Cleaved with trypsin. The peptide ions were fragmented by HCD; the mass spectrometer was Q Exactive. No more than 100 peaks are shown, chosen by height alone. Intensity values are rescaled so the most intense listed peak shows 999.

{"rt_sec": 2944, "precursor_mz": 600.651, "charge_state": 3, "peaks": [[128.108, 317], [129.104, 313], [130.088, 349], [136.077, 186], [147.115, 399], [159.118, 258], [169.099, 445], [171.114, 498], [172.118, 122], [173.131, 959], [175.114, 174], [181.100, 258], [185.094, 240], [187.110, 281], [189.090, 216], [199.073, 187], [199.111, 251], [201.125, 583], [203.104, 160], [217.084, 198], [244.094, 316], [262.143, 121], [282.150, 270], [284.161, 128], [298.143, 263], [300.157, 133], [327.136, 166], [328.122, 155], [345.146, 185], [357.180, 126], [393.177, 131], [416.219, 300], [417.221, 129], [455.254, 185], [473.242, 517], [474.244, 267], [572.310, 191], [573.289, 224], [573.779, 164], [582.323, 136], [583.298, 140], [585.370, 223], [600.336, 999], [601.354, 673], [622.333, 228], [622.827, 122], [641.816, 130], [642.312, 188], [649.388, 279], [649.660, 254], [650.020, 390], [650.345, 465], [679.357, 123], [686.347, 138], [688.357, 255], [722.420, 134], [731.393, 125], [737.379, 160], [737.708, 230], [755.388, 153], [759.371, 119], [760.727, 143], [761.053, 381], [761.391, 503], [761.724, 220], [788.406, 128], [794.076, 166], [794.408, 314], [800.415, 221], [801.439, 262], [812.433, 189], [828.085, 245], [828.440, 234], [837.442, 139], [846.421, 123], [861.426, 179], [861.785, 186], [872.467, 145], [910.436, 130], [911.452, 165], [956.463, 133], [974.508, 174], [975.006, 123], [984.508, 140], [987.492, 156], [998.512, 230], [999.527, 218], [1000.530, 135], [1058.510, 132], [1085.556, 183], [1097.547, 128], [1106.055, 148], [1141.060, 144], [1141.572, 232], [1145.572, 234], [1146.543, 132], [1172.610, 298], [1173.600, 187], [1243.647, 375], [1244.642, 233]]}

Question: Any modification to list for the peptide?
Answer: The answer is no.

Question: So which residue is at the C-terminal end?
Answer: Lysine, i.e. K.

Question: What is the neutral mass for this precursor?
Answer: M = (m/z − 1.00728) × 3 = 1798.931 Da.

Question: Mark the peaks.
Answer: 147.12 (y1), 585.37 (y5), 722.42 (y6), 837.44 (y7), 984.51 (y8), 1085.56 (y9), 1172.61 (y10), 1243.65 (y11), 622.33 (y11^2), 800.42 (y15^2), 201.13 (b2), 129.10 (y1-H2O), 130.09 (y1-NH3), 173.13 (a2), 1244.64 (y11 13C)

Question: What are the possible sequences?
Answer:
* VTGGEIASTFDHPELVK	99%

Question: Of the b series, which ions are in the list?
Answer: b2.